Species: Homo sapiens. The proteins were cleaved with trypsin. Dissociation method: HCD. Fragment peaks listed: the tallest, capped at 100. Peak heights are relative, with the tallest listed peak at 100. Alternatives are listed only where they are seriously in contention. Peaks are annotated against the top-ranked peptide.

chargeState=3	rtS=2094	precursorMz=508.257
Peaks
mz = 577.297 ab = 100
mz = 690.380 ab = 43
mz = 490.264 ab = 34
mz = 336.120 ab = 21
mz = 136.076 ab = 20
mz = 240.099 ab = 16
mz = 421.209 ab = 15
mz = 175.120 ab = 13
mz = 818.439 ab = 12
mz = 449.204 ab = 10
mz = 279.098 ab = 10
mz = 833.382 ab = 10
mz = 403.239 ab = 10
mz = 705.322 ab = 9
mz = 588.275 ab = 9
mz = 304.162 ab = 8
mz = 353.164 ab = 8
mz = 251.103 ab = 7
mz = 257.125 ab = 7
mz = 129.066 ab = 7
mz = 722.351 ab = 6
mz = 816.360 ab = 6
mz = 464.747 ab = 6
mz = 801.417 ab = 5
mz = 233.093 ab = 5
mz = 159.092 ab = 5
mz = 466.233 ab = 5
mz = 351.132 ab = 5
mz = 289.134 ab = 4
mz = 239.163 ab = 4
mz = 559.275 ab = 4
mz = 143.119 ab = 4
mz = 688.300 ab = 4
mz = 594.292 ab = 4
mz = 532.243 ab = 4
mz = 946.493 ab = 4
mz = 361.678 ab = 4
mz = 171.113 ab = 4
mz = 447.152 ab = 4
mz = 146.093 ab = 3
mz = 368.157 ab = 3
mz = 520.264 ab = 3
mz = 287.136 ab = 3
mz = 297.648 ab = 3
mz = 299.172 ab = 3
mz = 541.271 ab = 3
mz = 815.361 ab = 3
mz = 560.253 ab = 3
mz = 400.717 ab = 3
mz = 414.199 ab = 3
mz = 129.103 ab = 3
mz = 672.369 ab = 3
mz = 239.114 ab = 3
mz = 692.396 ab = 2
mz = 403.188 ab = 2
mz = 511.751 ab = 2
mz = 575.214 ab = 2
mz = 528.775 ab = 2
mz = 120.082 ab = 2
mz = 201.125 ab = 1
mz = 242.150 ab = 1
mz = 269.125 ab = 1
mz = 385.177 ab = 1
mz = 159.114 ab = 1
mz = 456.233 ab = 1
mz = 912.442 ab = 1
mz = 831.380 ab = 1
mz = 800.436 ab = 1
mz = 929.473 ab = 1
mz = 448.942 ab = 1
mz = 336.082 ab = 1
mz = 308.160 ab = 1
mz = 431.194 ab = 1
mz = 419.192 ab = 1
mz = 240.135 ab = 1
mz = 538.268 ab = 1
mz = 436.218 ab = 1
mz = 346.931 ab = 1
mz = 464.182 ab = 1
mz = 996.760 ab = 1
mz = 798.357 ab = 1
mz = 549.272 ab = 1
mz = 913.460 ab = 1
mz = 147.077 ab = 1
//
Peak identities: y1 +R at 175.120, y2 +E at 304.162, y4 +SV at 490.264, y5 +S at 577.297, y6 +L at 690.380, y7 +Q at 818.439, y8 +Q at 946.493, b2 +YD at 279.098, b3 +G at 336.120, b4 +L at 449.204, b6 +QQ at 705.322, b7 +Q at 833.382, y2-NH3 at 287.136, y6-H2O at 672.369, y7-H2O at 800.436, y7-NH3 at 801.417, y7-H2O++ at 400.717, y8-NH3 at 929.473, y8-H2O++ at 464.747, y9-H2O++ at 528.775, b4-H2O at 431.194, b6-NH3 at 688.300, b7-NH3 at 816.360, a2 at 251.103, a4 at 421.209, int(GL-CO) at 143.119, int(GL) at 171.113, int(LS) at 201.125, int(LQ) at 242.150, int(QQ) at 257.125, int(GLQ) at 299.172, int(DGLQ) at 414.199, Y immonium at 136.076
Plausible peptides:
1. YDGLQQQLSSVER: secure, 99%
Modified residues: none | Molecular formula: C64H103N19O24 | Calculated mass: 1521.7423 Da | Bonds covered: 10 of 12 | Species: Homo sapiens